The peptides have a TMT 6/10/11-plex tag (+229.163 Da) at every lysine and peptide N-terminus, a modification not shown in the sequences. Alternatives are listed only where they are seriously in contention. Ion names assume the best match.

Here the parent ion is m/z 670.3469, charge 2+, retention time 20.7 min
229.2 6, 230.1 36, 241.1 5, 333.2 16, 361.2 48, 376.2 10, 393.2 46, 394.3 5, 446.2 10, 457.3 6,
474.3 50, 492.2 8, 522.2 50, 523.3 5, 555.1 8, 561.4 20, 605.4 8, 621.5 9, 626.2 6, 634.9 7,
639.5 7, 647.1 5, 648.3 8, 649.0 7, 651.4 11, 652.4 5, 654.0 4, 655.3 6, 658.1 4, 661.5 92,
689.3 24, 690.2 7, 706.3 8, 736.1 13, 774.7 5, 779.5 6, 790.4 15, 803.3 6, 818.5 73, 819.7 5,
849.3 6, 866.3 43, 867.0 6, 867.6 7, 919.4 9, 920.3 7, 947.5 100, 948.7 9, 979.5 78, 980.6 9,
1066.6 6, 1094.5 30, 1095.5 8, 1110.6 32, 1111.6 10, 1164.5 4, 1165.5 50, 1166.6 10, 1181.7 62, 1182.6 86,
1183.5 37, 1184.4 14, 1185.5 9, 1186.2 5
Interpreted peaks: y_3 = 393.2, y_4 = 522.2, y_5 = 651.4, y_6 = 779.5, y_7 = 866.3, y_8 = 979.5, b_1 = 361.2, b_2 = 474.3, b_3 = 561.4, b_4 = 689.3, b_5 = 818.5, b_6 = 947.5, b_7 = 1094.5, b_8 = 1165.5, y_2-17 = 229.2, y_3-17 = 376.2, y_7-17 = 849.3, a_1 = 333.2, a_2 = 446.2, a_5 = 790.4, a_7 = 1066.6, parent-18(2+) = 661.5, y_3 13C = 394.3, y_4 13C = 523.3, y_5 13C = 652.4, b_4 13C = 690.2, y_8 13C = 980.6, b_7 13C = 1095.5, b_8 13C = 1166.6
Ranking:
#1 MISQEEFAR - 0.99
Chemical formula: C55[13C]4H95N14[15N]O18S; Mass error: -0.9 ppm; Matched intensity: 64%; Bonds covered: 8 of 8; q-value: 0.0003; Source protein: Lysophospholipid acyltransferase LPCAT4 (LPCAT4, Q643R3); Residues: 354-362; Organism: Homo sapiens; Order not shown by the fragments: none

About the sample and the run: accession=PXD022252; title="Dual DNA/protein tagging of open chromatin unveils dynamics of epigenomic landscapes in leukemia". The sample material stems from Homo sapiens. Recorded for this sample: material: nuclear lysate; extract: streptavidin enrichment of biotin-tagged chromatin proteins. The protein sample was treated with trypsin for digestion. The spectra come from LTQ Orbitrap, and fragmentation was by CID. Expect fragment mass errors of up to 0.5 m/z.